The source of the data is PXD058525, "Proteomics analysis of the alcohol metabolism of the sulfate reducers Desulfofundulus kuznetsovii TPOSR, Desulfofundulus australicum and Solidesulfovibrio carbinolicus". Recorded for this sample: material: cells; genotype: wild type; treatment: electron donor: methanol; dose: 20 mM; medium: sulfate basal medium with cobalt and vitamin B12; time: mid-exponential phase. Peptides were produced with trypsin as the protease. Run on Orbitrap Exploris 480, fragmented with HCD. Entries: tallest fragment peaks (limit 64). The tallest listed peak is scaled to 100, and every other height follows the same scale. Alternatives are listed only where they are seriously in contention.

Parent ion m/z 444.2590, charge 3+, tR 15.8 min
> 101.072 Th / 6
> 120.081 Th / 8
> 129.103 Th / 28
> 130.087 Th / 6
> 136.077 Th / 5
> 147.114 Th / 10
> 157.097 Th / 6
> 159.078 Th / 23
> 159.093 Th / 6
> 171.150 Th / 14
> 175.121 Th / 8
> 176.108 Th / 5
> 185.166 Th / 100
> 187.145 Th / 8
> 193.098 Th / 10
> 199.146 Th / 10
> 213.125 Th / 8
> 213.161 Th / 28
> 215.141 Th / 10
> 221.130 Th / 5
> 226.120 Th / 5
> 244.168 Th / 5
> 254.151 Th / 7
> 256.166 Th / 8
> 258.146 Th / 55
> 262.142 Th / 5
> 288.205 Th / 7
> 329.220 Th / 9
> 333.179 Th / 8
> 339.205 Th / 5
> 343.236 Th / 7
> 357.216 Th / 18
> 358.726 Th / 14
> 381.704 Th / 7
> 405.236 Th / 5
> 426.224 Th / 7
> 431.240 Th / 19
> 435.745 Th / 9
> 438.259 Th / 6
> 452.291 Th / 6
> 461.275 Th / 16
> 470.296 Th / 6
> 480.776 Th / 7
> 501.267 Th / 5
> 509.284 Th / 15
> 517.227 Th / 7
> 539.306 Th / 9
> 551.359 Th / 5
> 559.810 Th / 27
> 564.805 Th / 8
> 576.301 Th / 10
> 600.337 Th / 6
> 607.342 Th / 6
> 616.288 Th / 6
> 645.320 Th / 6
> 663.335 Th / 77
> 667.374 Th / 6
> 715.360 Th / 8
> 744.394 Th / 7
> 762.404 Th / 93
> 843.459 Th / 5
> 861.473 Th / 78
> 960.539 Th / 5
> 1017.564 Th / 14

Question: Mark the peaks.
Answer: 147.11 [y1] | 262.14 [y2] | 333.18 [y3] | 461.28 [y4] | 576.30 [y5] | 663.34 [y6] | 762.40 [y7] | 381.70 [y7^2] | 861.47 [y8] | 431.24 [y8^2] | 960.54 [y9] | 480.78 [y9^2] | 1017.56 [y10] | 509.28 [y10^2] | 559.81 [y11^2] | 213.16 [b2] | 470.30 [b5] | 129.10 [y1-H2O] | 130.09 [y1-NH3] | 645.32 [y6-H2O] | 744.39 [y7-H2O] | 843.46 [y8-H2O] | 607.34 [y12-H2O^2] | 452.29 [b5-H2O] | 551.36 [b6-H2O] | 185.17 [a2] | 438.26 [p-H2O^3] | 157.10 [internal-GV] | 159.08 [internal-TG] | 171.15 [internal-VV-CO] | 187.15 [internal-LT-CO] | 199.15 [internal-VV] | 215.14 [internal-LT] | 256.17 [internal-GVV] | 258.15 [internal-TGV] | 357.22 [internal-TGVV]

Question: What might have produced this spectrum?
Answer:
- VLTGVVVSDKADK (confidence 0.99)

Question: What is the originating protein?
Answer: Small ribosomal subunit protein uS17 (rpsQ, A0A4P6HP26, Solidesulfovibrio carbinolicus), residues 10 to 22.